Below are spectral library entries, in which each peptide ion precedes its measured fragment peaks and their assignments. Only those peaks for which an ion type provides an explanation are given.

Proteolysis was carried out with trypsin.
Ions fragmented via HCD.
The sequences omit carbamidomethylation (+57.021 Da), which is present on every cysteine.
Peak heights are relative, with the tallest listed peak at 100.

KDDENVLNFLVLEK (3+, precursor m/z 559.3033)
228.1350=21 = int(LN)
262.1207=24 = int(NF)
276.1579=22 = y2
375.2031=36 = int(LNF)
389.2437=35 = y3
488.3072=46 = y4
585.2140=44 = b5-17
601.3925=28 = y5
602.2408=60 = b5
701.3116=100 = b6
748.4589=28 = y6
862.5020=66 = y7
Confidence in the match: 0.99

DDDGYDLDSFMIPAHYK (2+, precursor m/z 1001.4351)
203.0665=5 = a2
231.0611=12 = b2
273.1341=2 = int(HY-28)
288.0838=3 = int(DDG)
301.1294=6 = int(HY)
306.1557=11 = int(PAH)
310.1771=6 = y2
328.0774=2 = b3-18
336.1193=7 = int(DGY)
344.1451=2 = int(DLD)
346.0904=7 = b3
350.1341=2 = int(DSF)
385.0989=4 = b4-18
403.1106=16 = b4
447.2353=17 = y3
451.1461=11 = int(DDGY)
469.2223=11 = int(PAHY)
518.2739=4 = y4
538.1785=11 = a5
548.1649=2 = b5-18
566.1763=9 = b5
615.3264=100 = y5
663.1930=6 = b6-18
681.2012=8 = b6
728.4095=14 = y6
776.2834=2 = b7-18
859.4491=9 = y7
978.3183=2 = b9-18
996.3497=3 = b9
1006.5164=7 = y8
1093.5529=17 = y9
1143.3992=3 = b10
1208.5757=22 = y10
1321.6565=7 = y11
1387.5344=2 = b12
1436.6985=12 = y12
1437.6989=13 = y12 isotope
Confidence in the match: 0.99

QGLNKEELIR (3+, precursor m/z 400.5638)
168.0773=18 = b2-18
169.0614=14 = b2-17
175.1193=94 = y1
271.1780=12 = a3
281.1599=16 = b3-18
288.2034=56 = y2
326.6740=13 = b6-18^2+
385.7273=13 = y6-17^2+
394.2379=22 = y6^2+
394.5585=48 = parent-18^3+
395.2104=16 = b4-18
442.7477=33 = y7-17^2+
451.2607=20 = y7^2+
456.7460=15 = b8^2+
512.3212=13 = y4-18
530.3317=100 = y4
536.3195=10 = y9^2+
641.3613=15 = y5-18
659.3774=76 = y5
Confidence in the match: 0.99

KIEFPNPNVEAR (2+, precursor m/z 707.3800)
158.0935=3 = y1-17
175.1200=11 = y1
212.1032=5 = int(PN)
214.1899=3 = a2
215.1409=3 = int(IE-28)
242.1884=5 = b2
243.1338=4 = int(IE)
246.1559=13 = y2
353.2234=6 = b3-18
371.2318=9 = b3
375.2003=3 = y3
390.2022=3 = int(IEF)
448.7341=5 = y8^2+
490.3044=10 = a4
518.2980=9 = b4
522.2686=7 = y9^2+
685.3629=19 = y6
698.8646=4 = parent-17^2+
799.4083=8 = y7
896.4612=100 = y8
1026.5015=3 = y9-17
1043.5284=31 = y9
1154.5608=4 = y10-18
1172.5707=44 = y10
1285.6537=17 = y11
Confidence in the match: 0.99

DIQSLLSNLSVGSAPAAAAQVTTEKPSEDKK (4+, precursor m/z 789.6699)
229.1194=17 = b2
240.1352=9 = int(APA)
275.2091=24 = y2
297.1571=7 = int(LSN-18)
311.1742=12 = int(APAA)
315.1677=9 = int(LSN)
357.1779=19 = b3
382.2098=9 = int(PAAAA)
426.1991=21 = b4-18
444.2104=9 = b4
510.2661=8 = int(PAAAAQ)
539.2841=22 = b5-18
557.2986=12 = b5
590.9825=25 = y17^3+
670.3798=16 = b6
703.3675=20 = y6
739.3956=6 = b7-18
766.4026=8 = y14^2+
766.9070=8 = y14^2+ isotope
801.9267=15 = y15^2+
831.4611=7 = y7
837.4373=8 = y16^2+
853.4382=7 = b8-18
876.9684=8 = y17-18^2+
885.9695=100 = y17^2+
921.4860=17 = y18^2+
960.4948=7 = y8
964.9999=7 = y19^2+
965.5034=11 = y19^2+ isotope
984.5347=17 = b9
985.0099=7 = y20-17^2+
993.5151=52 = y20^2+
1043.0508=16 = y21^2+
1061.5482=7 = y9
1086.5676=22 = y22^2+
1162.6025=17 = y10
1261.6707=13 = y11
1389.7198=8 = y12
1460.7664=11 = y13
1531.8024=6 = y14
Confidence in the match: 0.99